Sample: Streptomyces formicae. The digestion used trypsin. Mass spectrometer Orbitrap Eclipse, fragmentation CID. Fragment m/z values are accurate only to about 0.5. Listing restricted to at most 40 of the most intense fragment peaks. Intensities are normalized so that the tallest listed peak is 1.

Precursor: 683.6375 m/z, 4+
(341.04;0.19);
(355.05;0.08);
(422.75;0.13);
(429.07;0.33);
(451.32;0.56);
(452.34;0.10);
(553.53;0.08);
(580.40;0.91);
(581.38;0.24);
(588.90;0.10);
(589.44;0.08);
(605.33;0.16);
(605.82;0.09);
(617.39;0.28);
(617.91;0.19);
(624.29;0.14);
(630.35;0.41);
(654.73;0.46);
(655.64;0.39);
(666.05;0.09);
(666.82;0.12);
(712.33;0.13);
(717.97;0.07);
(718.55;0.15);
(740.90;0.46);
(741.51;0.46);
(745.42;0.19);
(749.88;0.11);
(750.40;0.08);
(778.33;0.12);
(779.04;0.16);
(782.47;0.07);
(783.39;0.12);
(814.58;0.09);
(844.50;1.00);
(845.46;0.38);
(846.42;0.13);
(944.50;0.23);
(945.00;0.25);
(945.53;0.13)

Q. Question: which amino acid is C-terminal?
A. K, that is, lysine.

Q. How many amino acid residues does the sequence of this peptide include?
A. Its length is 20 residues.

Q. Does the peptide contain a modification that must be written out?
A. Yes - a TMTpro tag on the N-terminus and a TMTpro tag on K20.

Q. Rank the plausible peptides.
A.
1. (tmtpro)-IDPDVPVEETVGAIAELVEK(tmtpro)	99%

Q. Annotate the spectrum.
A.
y1: 451.32
y2: 580.40
y7^2: 553.53
y8^2: 588.90
y9^2: 617.39
y10^2: 666.82
y15^2: 945.00
b3: 630.35
b4: 745.42
b5: 844.50
b11^2: 749.88
b12^2: 778.33
b11-H2O^2: 740.90
y1 M+1: 452.34
y2 M+1: 581.38
b5 M+1: 845.46

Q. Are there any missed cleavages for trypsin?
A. No.

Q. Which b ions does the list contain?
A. b3, b4, b5, b11 and b12.

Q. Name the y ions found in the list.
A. y1, y2, y7, y8, y9, y10 and y15.